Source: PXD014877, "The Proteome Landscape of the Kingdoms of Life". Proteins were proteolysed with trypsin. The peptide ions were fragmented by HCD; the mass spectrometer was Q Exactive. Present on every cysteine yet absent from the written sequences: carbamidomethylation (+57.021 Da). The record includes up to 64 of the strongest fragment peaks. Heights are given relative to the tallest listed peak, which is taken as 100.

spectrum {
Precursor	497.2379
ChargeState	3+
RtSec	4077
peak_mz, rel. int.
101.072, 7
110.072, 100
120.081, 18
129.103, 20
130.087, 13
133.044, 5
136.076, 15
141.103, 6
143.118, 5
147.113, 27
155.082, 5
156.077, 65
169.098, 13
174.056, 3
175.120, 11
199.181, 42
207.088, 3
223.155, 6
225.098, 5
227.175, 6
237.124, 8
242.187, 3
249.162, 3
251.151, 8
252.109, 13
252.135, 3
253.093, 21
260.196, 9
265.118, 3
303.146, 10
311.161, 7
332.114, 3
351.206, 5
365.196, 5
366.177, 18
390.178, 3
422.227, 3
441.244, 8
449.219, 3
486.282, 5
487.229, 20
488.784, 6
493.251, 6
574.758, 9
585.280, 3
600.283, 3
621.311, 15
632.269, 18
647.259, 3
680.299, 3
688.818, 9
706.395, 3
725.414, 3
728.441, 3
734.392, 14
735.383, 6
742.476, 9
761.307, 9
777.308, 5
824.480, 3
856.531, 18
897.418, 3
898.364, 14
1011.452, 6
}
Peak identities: y1 156.077 | y2 303.146 | y3 390.178 | y4 487.229 | y5 647.259 | y6 761.307 | y7 898.364 | y8 1011.452 | y9^2 574.758 | y10^2 632.269 | y11^2 688.818 | b2 227.175 | b7^2 422.227 | y11-NH3^2 680.299 | b10-H2O^2 585.280 | a2 199.181 | internal HL-CO 223.155 | internal DH-CO 225.098 | internal HL 251.151 | internal HN 252.109 | internal DH 253.093 | internal LHN 365.196 | internal IDH 366.177 | Imm-H 110.072 | Imm-F 120.081 | Imm-C(cam) 133.044
Peptide matches: {"LIDHLHNCPSFH": "99%"}
Formula: C66H96N20O18S
Matched intensity: 60%
Backbone bonds with an ion: 11 of 11
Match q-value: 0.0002
Precursor neutral mass: 1488.692 Da
Residues whose order the peaks leave open: none